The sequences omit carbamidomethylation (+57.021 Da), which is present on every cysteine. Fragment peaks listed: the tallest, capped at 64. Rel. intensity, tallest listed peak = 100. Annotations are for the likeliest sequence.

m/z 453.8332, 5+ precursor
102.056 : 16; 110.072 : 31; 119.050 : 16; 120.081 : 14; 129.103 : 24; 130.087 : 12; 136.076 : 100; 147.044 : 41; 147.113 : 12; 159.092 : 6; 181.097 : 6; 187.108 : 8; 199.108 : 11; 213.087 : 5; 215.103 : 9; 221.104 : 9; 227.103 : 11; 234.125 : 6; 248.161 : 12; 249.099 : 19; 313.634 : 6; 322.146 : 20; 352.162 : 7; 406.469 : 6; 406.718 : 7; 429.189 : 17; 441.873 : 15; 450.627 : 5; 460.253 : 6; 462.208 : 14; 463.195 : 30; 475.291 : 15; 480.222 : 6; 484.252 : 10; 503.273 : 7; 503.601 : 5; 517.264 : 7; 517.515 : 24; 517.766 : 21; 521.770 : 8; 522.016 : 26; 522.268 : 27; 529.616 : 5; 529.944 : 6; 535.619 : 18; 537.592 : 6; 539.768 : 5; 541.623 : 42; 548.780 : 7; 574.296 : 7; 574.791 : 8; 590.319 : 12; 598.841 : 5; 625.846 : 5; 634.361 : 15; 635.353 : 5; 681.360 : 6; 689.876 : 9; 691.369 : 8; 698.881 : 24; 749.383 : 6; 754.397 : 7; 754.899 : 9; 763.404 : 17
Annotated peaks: 147.11 (y1 +K) | 248.16 (y2 +T) | 475.29 (y4 +VQ) | 590.32 (y5 +D) | 691.37 (y6 +T) | 598.84 (y10++) | 634.36 (y11++ +A) | 698.88 (y12++ +E) | 763.40 (y13++ +E) | 541.62 (y14+++ +P) | 429.19 (b3 +YQH) | 322.15 (b5++ +VD) | 129.10 (y1-H2O) | 130.09 (y1-NH3) | 625.85 (y11-NH3++) | 689.88 (y12-H2O++) | 754.40 (y13-H2O++) | 313.63 (b5-NH3++) | 187.11 (VD-CO internal) | 199.11 (PE-CO internal) | 213.09 (DP internal) | 215.10 (VD internal) | 227.10 (PE internal) | 352.16 (HVD internal) | 480.22 (QHVD internal) | 102.06 (Imm-E) | 110.07 (Imm-H) | 136.08 (Imm-Y) | 754.90 (y13-H2O++ 13C)
Proposed sequence: YQHVDPEEAVRIHTDVQTK (secure)
Monoisotopic mass: 2264.1186 Da
Share of listed intensity explained: 54%
Order taken from the database: Y1-H3, V4-D5, V10-H13, V16-Q17

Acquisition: organism=Homo sapiens. Sample details: material: colorectal tissue, microdissected cells (FFPE); clinical group: adenoma. Proteins were subjected to digestion with trypsin. The fragments were produced by HCD.